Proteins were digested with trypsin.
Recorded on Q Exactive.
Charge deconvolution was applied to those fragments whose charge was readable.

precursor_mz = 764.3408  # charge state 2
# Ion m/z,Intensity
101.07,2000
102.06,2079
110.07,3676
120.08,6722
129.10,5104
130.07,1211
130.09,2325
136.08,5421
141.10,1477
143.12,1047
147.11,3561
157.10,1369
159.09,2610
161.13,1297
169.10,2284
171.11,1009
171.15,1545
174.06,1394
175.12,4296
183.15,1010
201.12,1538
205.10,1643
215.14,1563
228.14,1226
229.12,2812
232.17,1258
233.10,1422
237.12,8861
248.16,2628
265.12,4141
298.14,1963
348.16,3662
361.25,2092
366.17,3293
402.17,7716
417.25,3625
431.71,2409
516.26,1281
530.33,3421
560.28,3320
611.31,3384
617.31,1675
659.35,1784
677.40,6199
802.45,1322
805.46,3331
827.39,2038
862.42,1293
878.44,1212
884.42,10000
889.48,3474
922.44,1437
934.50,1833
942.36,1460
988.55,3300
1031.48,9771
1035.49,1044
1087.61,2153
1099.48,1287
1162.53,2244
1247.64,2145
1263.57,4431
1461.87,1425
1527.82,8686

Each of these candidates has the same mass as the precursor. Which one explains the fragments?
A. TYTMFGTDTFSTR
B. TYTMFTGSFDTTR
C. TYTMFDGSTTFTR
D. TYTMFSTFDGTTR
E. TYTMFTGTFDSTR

A, i.e. TYTMFGTDTFSTR.

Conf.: 99%
Explained peaks: 120.08 immonium F, 136.08 immonium Y, 175.12 y1, 237.12 a2, 265.12 b2, 348.16 b3-18, 366.17 b3, 611.31 y5, 827.39 y7, 884.42 y8, 1031.48 y9, 1162.53 y10, 1263.57 y11